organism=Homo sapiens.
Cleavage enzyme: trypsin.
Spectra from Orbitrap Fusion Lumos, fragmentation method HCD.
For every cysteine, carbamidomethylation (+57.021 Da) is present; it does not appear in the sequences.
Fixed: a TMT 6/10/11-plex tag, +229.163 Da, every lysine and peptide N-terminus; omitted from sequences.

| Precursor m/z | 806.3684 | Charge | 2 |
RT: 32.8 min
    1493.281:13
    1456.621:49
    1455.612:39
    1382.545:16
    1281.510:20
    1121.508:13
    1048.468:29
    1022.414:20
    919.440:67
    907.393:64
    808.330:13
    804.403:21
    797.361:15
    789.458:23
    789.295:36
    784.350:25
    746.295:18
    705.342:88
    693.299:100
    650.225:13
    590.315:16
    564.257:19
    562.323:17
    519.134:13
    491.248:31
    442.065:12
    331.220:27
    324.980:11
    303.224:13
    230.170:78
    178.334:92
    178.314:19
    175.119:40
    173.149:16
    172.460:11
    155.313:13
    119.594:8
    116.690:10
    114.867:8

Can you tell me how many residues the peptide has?
The peptide has 12 residues.

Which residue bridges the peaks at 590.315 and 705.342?
The gap is 115.027, which matches aspartate (D), residue mass 115.027.

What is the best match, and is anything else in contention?
TCVDVDECATGR
Probability correct: 99%

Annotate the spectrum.
175.12 = y1+, 230.17 = tag ion, 303.22 = a1+, 331.22 = b1+, 491.25 = b2+, 562.32 = a3+, 564.26 = y5+, 590.32 = b3+, 693.30 = y6+, 705.34 = b4+, 797.36 = precursor-H2O++, 804.40 = b5+, 808.33 = y7+, 907.39 = y8+, 919.44 = b6+, 1022.41 = y9+, 1048.47 = b7+, 1121.51 = y10+, 1281.51 = y11+